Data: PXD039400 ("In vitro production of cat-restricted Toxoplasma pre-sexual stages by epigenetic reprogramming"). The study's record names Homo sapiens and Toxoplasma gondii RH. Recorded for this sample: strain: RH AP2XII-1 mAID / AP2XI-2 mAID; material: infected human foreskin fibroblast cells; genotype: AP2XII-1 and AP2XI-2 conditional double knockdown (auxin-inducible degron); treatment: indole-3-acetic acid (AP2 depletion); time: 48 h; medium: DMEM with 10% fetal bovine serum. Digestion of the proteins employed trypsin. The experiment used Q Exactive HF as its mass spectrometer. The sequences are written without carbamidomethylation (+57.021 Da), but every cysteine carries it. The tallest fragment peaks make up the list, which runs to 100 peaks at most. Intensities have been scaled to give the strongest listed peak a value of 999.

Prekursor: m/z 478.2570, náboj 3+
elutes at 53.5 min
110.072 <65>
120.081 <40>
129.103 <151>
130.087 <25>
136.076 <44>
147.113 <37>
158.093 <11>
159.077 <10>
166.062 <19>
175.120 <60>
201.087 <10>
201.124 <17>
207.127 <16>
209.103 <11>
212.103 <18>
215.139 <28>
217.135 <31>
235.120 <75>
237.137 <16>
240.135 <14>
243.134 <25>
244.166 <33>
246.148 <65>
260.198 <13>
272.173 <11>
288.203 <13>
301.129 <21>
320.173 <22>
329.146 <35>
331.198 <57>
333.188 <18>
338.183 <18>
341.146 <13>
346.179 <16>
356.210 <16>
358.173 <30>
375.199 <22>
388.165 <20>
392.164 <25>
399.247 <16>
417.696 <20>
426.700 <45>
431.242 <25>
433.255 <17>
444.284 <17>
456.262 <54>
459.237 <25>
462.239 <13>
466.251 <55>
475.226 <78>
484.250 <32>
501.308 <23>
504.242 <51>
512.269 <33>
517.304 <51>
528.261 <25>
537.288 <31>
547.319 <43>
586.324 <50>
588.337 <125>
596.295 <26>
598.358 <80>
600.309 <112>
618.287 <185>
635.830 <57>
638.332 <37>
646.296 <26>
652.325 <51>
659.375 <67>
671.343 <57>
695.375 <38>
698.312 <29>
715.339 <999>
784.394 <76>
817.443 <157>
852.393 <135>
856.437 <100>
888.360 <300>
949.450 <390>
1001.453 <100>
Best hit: KIELPHPNEEAR (confidence 99%)
Chemical formula: C62H101N19O20; Calculated mass: 1431.7470 Da; Share of listed intensity explained: 48%; Bonds covered: 8 of 11; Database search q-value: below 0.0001; Taxon: Toxoplasma gondii; Measured neutral mass: 1431.749 Da; Order taken from the database: K1-I2, E3-L4, E10-A11
Fragment ions: y1 (175.120) | y3 (375.199) | y4 (504.242) | y5 (618.287) | y6 (715.339) | y6²⁺ (358.173) | y7 (852.393) | y7²⁺ (426.700) | y8 (949.450) | y8²⁺ (475.226) | y10²⁺ (596.295) | y1-NH3 (158.093) | y5-NH3²⁺ (301.129) | y6-NH3 (698.312) | y7-H2O²⁺ (417.696) | b8-H2O²⁺ (456.262) | int(EA) (201.087) | int(PN) (212.103) | int(IE-CO) (215.139) | int(PH) (235.120) | int(IE) (243.134) | int(PNE) (341.146) | immonium H (110.072)